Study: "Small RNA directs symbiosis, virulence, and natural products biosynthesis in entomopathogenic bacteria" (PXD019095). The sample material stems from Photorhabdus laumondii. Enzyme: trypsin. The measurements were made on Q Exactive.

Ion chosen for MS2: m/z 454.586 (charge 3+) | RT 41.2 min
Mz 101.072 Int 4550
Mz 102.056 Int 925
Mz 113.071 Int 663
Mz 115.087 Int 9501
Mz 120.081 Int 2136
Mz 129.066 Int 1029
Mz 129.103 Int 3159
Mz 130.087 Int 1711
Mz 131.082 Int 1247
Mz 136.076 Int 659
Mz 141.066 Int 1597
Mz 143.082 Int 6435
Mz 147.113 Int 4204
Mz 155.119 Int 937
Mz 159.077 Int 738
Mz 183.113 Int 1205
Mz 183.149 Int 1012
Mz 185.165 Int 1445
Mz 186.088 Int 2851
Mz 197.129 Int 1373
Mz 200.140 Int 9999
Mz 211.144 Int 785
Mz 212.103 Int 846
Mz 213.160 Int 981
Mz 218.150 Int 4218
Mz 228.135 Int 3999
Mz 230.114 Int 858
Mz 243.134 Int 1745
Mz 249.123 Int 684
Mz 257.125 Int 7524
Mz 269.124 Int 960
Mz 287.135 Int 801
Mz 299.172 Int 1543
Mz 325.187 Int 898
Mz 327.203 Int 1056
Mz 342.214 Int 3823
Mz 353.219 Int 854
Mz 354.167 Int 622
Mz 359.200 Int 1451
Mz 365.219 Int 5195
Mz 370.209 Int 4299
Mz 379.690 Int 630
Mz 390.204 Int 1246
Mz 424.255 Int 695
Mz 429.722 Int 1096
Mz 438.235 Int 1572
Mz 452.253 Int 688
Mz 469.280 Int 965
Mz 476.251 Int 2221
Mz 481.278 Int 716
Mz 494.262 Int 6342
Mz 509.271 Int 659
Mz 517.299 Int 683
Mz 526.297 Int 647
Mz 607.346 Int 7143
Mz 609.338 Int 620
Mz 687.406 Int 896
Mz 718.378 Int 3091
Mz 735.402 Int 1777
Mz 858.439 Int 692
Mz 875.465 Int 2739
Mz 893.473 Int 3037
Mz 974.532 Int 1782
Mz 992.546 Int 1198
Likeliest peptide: AANIVGTQIEFAK (almost certain, 99%)
Monoisotopic mass: 1360.7351 Da | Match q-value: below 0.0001 | Taxon: Photorhabdus laumondii | Precursor neutral mass: 1360.736 Da | Order not shown by the fragments: none
Fragment annotation:
101.072 → imm(Q)
102.056 → imm(E)
115.087 → a2
120.081 → imm(F)
129.103 → y1-H2O
130.087 → y1-NH3
131.082 → int(GT-CO)
141.066 → int(GT-H2O)
143.082 → b2
147.113 → y1
159.077 → int(GT)
183.113 → y3++
185.165 → int(IV-CO)
186.088 → int(AN)
200.140 → y2-H2O
212.103 → int(TQ-H2O)
213.160 → int(IV)
218.150 → y2
228.135 → int(NI)
230.114 → int(TQ)
243.134 → int(IE)
257.125 → b3
269.124 → int(GTQ-H2O)
287.135 → int(GTQ)
299.172 → int(ANI)
327.203 → int(NIV)
342.214 → a4
359.200 → y6-H2O++
365.219 → y3
370.209 → b4
390.204 → int(IEF)
438.235 → y8-H2O++
452.253 → b5-NH3
469.280 → b5
476.251 → y4-H2O
494.262 → y4
509.271 → b6-NH3
526.297 → b6
607.346 → y5
609.338 → b7-H2O
718.378 → y6-NH3
735.402 → y6
875.465 → y8-H2O
893.473 → y8
974.532 → y9-H2O
992.546 → y9